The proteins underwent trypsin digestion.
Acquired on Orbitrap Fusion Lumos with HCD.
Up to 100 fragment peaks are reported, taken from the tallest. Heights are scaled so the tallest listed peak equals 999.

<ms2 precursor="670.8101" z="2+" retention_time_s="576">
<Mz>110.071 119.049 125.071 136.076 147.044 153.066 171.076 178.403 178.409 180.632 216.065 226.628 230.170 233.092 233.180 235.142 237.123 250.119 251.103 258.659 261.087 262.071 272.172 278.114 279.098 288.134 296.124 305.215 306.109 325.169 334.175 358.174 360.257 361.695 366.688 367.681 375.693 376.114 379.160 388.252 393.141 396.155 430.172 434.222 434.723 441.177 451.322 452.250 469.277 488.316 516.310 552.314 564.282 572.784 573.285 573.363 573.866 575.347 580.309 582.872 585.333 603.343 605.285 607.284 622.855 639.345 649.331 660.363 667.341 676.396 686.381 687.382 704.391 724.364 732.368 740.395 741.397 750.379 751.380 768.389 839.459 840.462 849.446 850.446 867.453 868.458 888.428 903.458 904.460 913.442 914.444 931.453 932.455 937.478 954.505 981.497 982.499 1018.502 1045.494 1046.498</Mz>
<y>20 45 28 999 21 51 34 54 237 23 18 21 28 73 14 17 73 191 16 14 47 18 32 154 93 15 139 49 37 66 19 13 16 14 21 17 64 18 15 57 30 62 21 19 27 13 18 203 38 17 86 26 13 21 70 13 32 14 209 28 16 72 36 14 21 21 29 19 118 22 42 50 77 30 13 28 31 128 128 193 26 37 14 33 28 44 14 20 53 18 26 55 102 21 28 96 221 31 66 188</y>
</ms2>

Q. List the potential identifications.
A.
1. (+304.21)-M(+15.99)QSTYNYN | 99%

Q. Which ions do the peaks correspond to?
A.
ion	m/z
y2+	296.124
b1+	452.250
b2+	580.309
b3+	667.341
b4+	768.389
b5+	931.453
b6+	1045.494
y2-H2O+	278.114
y2-NH3+	279.098
y3-NH3+	393.141
b2-CH4SO+	516.310
b3-CH4SO+	603.343
b3-H2O+	649.331
b4-CH4SO+	704.391
b4-H2O+	750.379
b5-CH4SO+	867.453
b5-H2O+	913.442
b6-CH4SO+	981.497
a2+	552.314
a3+	639.345
a4+	740.395
a5+	903.458
int. TYN	379.160
int. YNY	441.177
imm. Y	136.076
whole tag	305.215

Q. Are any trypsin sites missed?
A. None.

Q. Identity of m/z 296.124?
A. m/z 296.124, ion y2+, the last 2 residues (YN), charge 1+.

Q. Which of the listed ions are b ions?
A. b1, b2, b3, b4, b5 and b6.

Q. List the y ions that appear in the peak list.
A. y2.